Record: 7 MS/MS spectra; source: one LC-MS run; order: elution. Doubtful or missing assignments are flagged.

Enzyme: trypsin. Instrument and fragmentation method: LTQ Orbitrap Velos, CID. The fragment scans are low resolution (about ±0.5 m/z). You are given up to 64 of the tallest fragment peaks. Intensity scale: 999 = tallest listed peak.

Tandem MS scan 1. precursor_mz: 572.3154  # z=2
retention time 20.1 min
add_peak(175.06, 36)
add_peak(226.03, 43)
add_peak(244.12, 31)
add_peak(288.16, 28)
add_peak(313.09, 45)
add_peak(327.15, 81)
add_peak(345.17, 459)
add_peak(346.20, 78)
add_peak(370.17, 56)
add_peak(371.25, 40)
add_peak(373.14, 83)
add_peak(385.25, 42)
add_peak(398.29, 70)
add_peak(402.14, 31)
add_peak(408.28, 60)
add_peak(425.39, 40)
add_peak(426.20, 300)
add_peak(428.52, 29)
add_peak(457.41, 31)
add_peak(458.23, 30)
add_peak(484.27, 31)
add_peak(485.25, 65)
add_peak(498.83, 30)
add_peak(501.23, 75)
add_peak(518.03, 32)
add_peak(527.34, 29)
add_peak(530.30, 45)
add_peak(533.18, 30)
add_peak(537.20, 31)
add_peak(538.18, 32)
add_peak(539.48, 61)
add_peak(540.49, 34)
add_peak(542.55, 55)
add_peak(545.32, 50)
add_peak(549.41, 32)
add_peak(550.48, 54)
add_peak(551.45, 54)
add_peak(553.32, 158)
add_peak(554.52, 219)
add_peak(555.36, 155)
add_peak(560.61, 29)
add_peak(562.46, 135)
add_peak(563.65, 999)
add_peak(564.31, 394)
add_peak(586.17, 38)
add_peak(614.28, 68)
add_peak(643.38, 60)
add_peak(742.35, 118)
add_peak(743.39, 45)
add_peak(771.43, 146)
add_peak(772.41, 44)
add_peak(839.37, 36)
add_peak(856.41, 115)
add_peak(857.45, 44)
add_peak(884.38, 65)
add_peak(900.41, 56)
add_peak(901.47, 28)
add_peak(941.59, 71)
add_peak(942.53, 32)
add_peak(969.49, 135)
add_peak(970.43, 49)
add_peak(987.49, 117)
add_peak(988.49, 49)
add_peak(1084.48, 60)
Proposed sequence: RSQ[Deamidated]QLQNLR [90%]; RSQQ[Deamidated]LQNLR [5%]
Theoretical neutral mass: 1142.6156 Da
Observed mass: 1142.616 Da
Assigned peaks under the best match: 175.06 is y1, 226.03 is b2-H2O, 244.12 is b2, 288.16 is y2, 345.17 is a3, 373.14 is b3, 385.25 is y3-NH3, 402.14 is y3, 484.27 is b4-NH3, 501.23 is b4, 530.30 is y4, 563.65 is p-H2O++, 614.28 is b5, 643.38 is y5, 742.35 is b6, 743.39 is b6 13C, 771.43 is y6, 772.41 is y6 13C, 839.37 is b7-NH3, 856.41 is b7, 857.45 is b7 13C, 900.41 is y7, 901.47 is y7 13C, 969.49 is b8, 987.49 is y8, 988.49 is y8 13C

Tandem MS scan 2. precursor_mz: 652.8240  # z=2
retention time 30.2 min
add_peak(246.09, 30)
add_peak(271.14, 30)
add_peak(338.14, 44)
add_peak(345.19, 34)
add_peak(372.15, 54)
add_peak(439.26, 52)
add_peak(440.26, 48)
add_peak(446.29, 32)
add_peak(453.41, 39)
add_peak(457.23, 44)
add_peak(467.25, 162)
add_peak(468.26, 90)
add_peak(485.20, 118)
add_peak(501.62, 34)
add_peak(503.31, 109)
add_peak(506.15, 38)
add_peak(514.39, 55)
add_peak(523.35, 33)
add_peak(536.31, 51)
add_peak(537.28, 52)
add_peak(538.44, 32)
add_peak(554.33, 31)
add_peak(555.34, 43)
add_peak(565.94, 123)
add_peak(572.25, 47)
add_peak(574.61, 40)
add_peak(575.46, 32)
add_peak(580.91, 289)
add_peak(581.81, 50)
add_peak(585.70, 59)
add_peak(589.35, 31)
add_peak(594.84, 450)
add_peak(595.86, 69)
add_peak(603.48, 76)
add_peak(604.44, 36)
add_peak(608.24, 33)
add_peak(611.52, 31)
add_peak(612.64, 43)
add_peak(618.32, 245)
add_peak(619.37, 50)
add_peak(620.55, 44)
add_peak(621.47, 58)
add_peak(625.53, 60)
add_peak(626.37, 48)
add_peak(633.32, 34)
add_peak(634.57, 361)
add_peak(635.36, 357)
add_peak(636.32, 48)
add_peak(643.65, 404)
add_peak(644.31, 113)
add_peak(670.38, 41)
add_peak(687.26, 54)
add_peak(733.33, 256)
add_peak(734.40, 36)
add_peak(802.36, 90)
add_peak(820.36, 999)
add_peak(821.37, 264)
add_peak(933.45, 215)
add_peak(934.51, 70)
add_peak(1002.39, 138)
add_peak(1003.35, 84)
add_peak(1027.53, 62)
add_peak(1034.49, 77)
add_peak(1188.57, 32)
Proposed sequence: VGNTLSDN[Deamidated]GTVAR [99%]
Theoretical neutral mass: 1303.6368 Da
Observed mass: 1303.633 Da
Assigned peaks: 246.09 is y2, 271.14 is b3, 345.19 is y3, 372.15 is b4, 446.29 is y4, 457.23 is a5, 467.25 is b5-H2O, 485.20 is b5, 503.31 is y5, 554.33 is b6-H2O, 555.34 is b6-NH3, 565.94 is y11-H2O++, 572.25 is b6, 618.32 is y6, 619.37 is y6 13C, 643.65 is p-H2O++, 670.38 is b7-NH3, 687.26 is b7, 733.33 is y7, 734.40 is y7 13C, 802.36 is b8, 820.36 is y8, 821.37 is y8 13C, 933.45 is y9, 934.51 is y9 13C, 1034.49 is y10, 1188.57 is y12-NH3

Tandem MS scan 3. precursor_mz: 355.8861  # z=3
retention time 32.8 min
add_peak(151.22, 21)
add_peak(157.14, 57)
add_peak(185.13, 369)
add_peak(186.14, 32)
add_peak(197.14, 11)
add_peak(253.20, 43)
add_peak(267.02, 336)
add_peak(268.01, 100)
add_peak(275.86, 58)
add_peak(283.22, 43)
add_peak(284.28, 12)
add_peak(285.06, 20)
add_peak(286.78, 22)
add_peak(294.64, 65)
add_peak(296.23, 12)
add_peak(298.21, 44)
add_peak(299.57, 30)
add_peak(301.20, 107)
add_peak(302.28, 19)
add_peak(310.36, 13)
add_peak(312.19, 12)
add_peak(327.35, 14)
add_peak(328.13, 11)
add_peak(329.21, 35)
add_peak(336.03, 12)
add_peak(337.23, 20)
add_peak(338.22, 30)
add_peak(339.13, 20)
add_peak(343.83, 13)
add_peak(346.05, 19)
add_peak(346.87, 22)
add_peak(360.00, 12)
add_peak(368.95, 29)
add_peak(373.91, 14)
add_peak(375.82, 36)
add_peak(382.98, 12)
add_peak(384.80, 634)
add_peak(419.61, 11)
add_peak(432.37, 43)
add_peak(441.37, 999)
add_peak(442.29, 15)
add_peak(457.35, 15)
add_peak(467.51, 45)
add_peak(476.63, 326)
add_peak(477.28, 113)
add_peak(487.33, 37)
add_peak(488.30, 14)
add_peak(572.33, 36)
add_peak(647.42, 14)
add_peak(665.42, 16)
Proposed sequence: LAIPVN[Deamidated]KPGR [98%]
Theoretical neutral mass: 1064.6342 Da
Observed mass: 1064.636 Da
Assigned peaks: 185.13 is b2, 286.78 is y5++, 298.21 is b3, 329.21 is y3, 384.80 is y7++, 441.37 is y8++, 476.63 is y9++, 572.33 is y5

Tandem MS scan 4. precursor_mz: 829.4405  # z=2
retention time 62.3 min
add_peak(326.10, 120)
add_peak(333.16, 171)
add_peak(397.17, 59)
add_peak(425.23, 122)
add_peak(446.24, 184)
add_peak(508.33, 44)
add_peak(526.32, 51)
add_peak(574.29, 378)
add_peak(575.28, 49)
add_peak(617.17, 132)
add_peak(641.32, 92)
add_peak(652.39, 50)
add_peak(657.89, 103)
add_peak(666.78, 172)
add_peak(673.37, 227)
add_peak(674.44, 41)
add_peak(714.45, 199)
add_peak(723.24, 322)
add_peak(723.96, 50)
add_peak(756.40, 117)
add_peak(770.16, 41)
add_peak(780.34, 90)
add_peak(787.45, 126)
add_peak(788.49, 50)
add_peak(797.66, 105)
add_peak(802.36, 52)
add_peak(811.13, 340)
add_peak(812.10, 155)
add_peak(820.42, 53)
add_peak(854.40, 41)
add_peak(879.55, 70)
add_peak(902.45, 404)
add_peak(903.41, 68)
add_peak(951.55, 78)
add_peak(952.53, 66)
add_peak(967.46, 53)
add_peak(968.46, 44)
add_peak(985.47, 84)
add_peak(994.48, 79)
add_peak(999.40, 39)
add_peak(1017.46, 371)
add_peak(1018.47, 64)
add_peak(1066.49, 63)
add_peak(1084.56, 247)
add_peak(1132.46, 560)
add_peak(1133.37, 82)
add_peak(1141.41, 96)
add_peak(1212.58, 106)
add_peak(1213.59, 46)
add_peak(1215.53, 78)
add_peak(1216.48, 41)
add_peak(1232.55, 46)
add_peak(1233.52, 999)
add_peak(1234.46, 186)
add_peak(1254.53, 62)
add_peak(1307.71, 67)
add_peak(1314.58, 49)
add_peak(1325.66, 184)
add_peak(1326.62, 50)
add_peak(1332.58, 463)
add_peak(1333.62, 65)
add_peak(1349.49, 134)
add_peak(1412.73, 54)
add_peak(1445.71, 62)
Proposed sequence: VLIVTDDN[Deamidated]NVQLSAR [80%]; VLIVTDDNN[Deamidated]VQLSAR [20%]
Observed mass: 1656.866 Da
Assigned peaks under the best match: 326.10 is b3, 333.16 is y3, 425.23 is b4, 446.24 is y4, 508.33 is b5-H2O, 526.32 is b5, 574.29 is y5, 575.28 is y5 13C, 617.17 is y11++, 641.32 is b6, 657.89 is y12-H2O++, 666.78 is y12++, 673.37 is y6, 674.44 is y6 13C, 714.45 is y13-H2O++, 723.24 is y13++, 756.40 is b7, 780.34 is y14++, 787.45 is y7, 788.49 is y7 13C, 820.42 is p-H2O++, 854.40 is b8-NH3, 902.45 is y8, 903.41 is y8 13C, 967.46 is b9-H2O, 985.47 is b9, 999.40 is y9-H2O, 1017.46 is y9, 1018.47 is y9 13C, 1066.49 is b10-H2O, 1084.56 is b10, 1132.46 is y10, 1133.37 is y10 13C, 1212.58 is b11, 1213.59 is b11 13C, 1215.53 is y11-H2O, 1233.52 is y11, 1234.46 is y11 13C, 1307.71 is b12-H2O, 1314.58 is y12-H2O, 1325.66 is b12, 1326.62 is b12 13C, 1332.58 is y12, 1333.62 is y12 13C, 1412.73 is b13, 1445.71 is y13

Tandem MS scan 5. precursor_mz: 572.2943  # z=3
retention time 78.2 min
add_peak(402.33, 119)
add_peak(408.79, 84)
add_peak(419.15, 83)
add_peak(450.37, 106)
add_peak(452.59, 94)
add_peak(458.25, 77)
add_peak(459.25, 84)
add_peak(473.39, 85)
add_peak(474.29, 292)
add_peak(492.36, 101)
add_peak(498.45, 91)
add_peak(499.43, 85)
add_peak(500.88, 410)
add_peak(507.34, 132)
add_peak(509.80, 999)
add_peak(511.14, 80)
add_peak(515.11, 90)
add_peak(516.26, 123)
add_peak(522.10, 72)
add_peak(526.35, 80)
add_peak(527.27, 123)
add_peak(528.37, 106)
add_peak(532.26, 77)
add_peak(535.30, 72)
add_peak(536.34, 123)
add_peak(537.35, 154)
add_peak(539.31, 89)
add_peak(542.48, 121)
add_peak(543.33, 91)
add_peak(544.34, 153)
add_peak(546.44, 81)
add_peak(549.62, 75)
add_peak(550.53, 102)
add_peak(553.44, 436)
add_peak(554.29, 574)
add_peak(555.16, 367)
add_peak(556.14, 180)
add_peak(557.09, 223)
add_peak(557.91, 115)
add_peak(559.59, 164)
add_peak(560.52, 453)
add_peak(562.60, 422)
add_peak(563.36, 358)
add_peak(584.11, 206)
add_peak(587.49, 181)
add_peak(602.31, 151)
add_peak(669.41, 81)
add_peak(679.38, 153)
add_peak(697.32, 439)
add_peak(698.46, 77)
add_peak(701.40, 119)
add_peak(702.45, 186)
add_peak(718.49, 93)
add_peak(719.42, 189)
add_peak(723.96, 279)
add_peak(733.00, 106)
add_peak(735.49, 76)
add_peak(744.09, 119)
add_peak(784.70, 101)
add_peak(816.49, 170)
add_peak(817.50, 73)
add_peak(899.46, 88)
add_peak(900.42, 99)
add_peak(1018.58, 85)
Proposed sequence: YSWFIN[Deamidated]SNDITLLK [90%]
Theoretical neutral mass: 1713.8614 Da
Observed mass: 1713.861 Da
Assigned peaks: 408.79 is y7++, 419.15 is b3-H2O, 450.37 is b7++, 474.29 is y4, 500.88 is y9-H2O++, 507.34 is b8++, 509.80 is y9++, 587.49 is y5, 697.32 is b5, 698.46 is b5 13C, 702.45 is y6, 733.00 is y12++, 816.49 is y7, 817.50 is y7 13C, 899.46 is b7, 1018.58 is y9

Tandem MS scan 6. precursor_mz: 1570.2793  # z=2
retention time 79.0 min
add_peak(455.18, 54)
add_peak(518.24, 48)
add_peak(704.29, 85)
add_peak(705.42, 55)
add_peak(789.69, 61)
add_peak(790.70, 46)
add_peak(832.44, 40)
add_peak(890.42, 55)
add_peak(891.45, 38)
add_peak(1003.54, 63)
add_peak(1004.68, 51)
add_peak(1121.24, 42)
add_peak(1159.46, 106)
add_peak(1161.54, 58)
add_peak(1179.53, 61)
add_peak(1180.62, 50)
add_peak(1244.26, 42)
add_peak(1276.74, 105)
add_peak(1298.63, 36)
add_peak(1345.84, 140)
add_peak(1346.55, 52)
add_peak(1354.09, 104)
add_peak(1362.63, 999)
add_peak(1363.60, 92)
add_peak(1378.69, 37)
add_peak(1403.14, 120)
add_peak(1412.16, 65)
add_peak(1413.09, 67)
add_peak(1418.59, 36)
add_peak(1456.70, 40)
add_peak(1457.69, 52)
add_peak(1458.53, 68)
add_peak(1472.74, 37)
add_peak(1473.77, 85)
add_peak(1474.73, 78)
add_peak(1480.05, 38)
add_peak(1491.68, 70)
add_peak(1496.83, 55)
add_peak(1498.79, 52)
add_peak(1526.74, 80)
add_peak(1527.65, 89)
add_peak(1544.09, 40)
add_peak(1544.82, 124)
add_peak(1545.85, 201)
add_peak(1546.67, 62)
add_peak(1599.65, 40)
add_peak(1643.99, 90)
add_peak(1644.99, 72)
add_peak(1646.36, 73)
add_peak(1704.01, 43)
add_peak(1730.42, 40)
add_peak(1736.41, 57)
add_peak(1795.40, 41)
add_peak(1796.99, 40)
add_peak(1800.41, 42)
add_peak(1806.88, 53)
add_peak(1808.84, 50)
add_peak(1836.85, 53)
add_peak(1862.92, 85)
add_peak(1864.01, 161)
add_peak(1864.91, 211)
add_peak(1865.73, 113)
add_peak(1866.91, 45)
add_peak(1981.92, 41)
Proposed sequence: AFVVPGFTDADGVGYVAQGEGVLTVIEN[Deamidated]GEK [80%]
Observed mass: 3138.544 Da
Assigned peaks: 890.42 is y8, 891.45 is y8 13C, 1003.54 is y9, 1004.68 is y9 13C, 1159.46 is b12-H2O or y11, 1276.74 is b13, 1345.84 is y13, 1362.63 is y27++, 1456.70 is y14-NH3, 1473.77 is y14, 1474.73 is y14 13C, 1496.83 is b15, 1526.74 is y15-H2O, 1527.65 is y15-NH3, 1544.82 is y15, 1643.99 is y16, 1644.99 is y16 13C, 1806.88 is y17, 1864.01 is y18, 1864.91 is y18 13C

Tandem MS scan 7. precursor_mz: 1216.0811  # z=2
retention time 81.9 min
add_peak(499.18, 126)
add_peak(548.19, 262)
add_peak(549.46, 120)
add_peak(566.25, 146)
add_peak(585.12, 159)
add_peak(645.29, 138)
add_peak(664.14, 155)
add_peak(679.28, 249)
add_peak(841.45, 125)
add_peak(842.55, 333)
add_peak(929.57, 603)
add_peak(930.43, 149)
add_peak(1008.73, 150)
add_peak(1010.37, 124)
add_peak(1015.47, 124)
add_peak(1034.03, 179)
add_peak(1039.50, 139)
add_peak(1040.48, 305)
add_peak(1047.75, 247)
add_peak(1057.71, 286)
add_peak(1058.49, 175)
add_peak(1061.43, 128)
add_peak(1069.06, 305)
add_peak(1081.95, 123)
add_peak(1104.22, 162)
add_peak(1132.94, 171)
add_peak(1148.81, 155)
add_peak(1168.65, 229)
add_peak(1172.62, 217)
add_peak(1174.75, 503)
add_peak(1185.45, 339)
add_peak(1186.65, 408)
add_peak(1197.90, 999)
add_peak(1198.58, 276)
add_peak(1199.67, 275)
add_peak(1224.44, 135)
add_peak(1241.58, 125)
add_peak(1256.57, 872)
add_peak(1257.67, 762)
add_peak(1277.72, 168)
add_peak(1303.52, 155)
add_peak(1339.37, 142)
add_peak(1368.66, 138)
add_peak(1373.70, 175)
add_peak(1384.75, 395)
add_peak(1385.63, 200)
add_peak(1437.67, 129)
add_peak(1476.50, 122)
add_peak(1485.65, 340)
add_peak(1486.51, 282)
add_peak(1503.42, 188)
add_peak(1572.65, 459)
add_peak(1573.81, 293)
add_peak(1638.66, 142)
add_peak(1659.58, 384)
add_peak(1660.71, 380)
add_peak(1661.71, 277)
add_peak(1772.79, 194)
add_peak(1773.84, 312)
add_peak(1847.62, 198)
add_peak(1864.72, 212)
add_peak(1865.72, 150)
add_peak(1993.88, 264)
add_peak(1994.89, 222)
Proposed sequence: FESFFLSSTQAQQ[Deamidated]SYLQGFSK [50%]; FESFFLSSTQAQQSYLQGFSK at M+1 [30%]; FESFFLSSTQAQ[Deamidated]QSYLQGFSK [15%]
Observed mass: 2430.148 Da
Assigned peaks under the best match: 566.25 is y5, 679.28 is y6, 842.55 is y7, 929.57 is y8, 930.43 is y8 13C, 1168.65 is y10-H2O, 1174.75 is b10, 1186.65 is y10, 1257.67 is y11, 1368.66 is y12-NH3, 1373.70 is b12, 1485.65 is b13-NH3, 1486.51 is b13-NH3 13C, 1572.65 is b14-NH3, 1773.84 is y16, 1993.88 is b17, 1994.89 is b17 13C